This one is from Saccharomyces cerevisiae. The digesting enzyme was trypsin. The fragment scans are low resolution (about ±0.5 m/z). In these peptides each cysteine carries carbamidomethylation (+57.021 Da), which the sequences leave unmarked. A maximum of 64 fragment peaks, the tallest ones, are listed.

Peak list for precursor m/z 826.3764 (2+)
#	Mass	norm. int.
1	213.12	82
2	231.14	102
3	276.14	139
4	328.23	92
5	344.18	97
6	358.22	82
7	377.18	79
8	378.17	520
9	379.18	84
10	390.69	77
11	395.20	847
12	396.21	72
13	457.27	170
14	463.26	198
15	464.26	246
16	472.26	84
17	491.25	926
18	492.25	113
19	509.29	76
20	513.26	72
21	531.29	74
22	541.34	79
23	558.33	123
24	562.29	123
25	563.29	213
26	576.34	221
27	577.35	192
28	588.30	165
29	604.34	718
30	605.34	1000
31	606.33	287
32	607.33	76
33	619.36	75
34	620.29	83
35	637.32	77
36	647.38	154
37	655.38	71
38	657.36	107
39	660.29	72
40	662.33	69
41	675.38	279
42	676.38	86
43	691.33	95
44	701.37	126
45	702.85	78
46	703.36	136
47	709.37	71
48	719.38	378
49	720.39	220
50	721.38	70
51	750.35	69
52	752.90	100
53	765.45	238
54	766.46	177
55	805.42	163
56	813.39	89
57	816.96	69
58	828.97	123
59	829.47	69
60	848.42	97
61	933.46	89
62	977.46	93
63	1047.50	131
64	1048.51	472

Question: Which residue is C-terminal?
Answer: T = threonine.

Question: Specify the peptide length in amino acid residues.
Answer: Residue count: 14.

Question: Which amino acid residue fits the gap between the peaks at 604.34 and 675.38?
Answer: That is a gap of 71.04, so it matches alanine (A) (residue mass 71.04).

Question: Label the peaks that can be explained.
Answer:
  395.20 y(3)
  605.34 y(5)
  719.38 y(6)
  848.42 y(7)
  977.46 y(8)
  1048.51 y(9)
  378.17 b(3)
  491.25 b(4)
  604.34 b(5)
  675.38 b(6)
  933.46 b(8)
  1047.50 b(9)
  231.14 y(2)-NH3
  377.18 y(3)-H2O
  588.30 y(5)-NH3
  701.37 y(6)-H2O
  657.36 b(6)-H2O
  463.26 a(4)
  576.34 a(5)
  647.38 a(6)
  379.18 b(3) M+1
  396.21 y(3) M+1
  492.25 b(4) M+1
  606.33 y(5) M+1
  676.38 b(6) M+1
  720.39 y(6) M+1

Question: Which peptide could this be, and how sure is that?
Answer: FDDLIAEENPIM[+15.9949]QT
ID confidence: 0.99

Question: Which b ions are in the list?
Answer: b3, b4, b5, b6, b8 and b9.

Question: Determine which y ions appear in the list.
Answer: y3, y5, y6, y7, y8 and y9.

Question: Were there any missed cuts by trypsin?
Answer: There are none.